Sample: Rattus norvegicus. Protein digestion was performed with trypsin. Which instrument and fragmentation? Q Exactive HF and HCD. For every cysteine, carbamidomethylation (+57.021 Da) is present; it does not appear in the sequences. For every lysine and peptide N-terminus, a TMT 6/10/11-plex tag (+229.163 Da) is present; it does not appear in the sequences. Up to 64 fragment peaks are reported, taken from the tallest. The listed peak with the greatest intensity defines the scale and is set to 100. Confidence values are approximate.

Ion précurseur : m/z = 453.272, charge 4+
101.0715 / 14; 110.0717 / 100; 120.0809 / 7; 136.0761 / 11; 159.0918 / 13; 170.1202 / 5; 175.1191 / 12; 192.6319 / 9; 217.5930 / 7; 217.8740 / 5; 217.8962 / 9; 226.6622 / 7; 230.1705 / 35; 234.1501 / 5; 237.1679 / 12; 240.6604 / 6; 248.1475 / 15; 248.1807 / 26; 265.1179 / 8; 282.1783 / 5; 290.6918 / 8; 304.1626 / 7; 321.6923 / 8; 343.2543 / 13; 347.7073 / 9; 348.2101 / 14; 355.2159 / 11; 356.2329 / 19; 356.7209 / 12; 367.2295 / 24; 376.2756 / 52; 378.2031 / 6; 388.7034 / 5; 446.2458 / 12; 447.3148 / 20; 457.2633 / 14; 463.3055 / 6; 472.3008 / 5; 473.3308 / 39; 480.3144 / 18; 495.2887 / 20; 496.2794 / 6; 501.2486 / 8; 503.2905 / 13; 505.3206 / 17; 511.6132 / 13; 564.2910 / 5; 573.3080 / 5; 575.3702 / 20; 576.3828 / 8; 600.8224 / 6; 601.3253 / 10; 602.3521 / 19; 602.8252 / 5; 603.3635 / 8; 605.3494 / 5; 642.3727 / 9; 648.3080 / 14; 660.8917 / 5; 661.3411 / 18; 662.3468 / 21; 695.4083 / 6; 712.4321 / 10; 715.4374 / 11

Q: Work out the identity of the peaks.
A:
376.2756,y1 +K
447.3148,y2 +A
575.3702,y3 +Q
712.4321,y4 +H
356.7209,y4++
367.2295,b1 +H
495.2887,b2 +Q
248.1475,b2++
355.2159,b4++ +IT
695.4083,y4-NH3
348.2101,y4-NH3++
378.2031,int. ITY
101.0715,immonium Q
110.0717,immonium H
136.0761,immonium Y
230.1705,cleaved tag

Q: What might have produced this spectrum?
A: {"HQITYLIHQAK": "90%"}

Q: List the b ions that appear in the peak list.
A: b1, b2 and b4.

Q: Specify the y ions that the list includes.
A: y1, y2, y3 and y4.

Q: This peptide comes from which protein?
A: Papillary renal cell carcinoma (Translocation-associated) (Predicted) (Prcc, A0A9K3Y8G4), residues 453 to 463.